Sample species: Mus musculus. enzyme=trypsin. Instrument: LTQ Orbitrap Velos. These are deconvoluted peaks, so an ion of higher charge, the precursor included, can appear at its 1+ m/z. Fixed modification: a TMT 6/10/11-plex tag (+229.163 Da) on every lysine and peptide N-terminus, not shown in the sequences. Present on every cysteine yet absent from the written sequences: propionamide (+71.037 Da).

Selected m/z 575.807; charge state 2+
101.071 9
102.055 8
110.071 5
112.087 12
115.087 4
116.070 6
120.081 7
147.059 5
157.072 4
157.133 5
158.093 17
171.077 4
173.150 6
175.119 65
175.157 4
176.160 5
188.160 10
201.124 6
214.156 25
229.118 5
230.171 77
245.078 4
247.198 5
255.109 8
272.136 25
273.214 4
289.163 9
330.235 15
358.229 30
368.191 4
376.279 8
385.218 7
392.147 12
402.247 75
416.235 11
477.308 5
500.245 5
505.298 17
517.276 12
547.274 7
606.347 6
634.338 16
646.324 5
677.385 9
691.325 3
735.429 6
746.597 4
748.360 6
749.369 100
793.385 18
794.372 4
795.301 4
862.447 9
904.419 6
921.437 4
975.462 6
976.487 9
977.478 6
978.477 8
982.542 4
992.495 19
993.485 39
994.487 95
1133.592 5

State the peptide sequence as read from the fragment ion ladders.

Charge 2+ and m/z 575.807 put the neutral mass of the precursor at 1149.599 Da.

Starting from water plus a proton (19.018), the y series reads from the C-terminus:
y1 175.119: +156.101 = R
y2 289.163: +114.044 = N
y3 402.247: +113.084 = L/I
y4 517.276: +115.029 = D
y5 646.324: +129.048 = E
y6 793.385: +147.061 = F
Step from the last y ion to MH+: 357.22 = Q with the terminal +229.16

Stepping through the b ions from the N-terminus, beginning from a proton (1.007):
b1 358.229: +357.222 = Q with the terminal +229.16
b2 505.298: +147.069 = F
b3 634.338: +129.040 = E
b4 749.369: +115.031 = D
b5 862.447: +113.078 = L/I
b6 976.487: +114.040 = N
Step from the final b ion to the whole peptide (MH+ - H2O): 156.11 = R

For the matched peptide, QFEDLNR, the calculated mass is 1149.598 Da. The masses do not tell L from I, so that choice is not read from the ladders.

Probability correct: 99%
Assigned peaks:
| m/z | ion |
|---|---|
| 175.119 | y_1+ |
| 289.163 | y_2+ |
| 402.247 | y_3+ |
| 517.276 | y_4+ |
| 646.324 | y_5+ |
| 793.385 | y_6+ |
| 358.229 | b_1+ |
| 505.298 | b_2+ |
| 634.338 | b_3+ |
| 749.369 | b_4+ |
| 862.447 | b_5+ |
| 976.487 | b_6+ |
| 158.093 | y_1-NH3+ |
| 272.136 | y_2-NH3+ |
| 385.218 | y_3-NH3+ |
| 500.245 | y_4-NH3+ |
| 330.235 | a_1+ |
| 477.308 | a_2+ |
| 606.347 | a_3+ |
| 201.124 | int(DL-CO) |
| 229.118 | int(DL) |
| 245.078 | int(ED) |
| 392.147 | int(FED) |
| 101.071 | Q immonium |
| 102.055 | E immonium |
| 112.087 | R-NH3 immonium |
| 120.081 | F immonium |
| 230.171 | whole tag |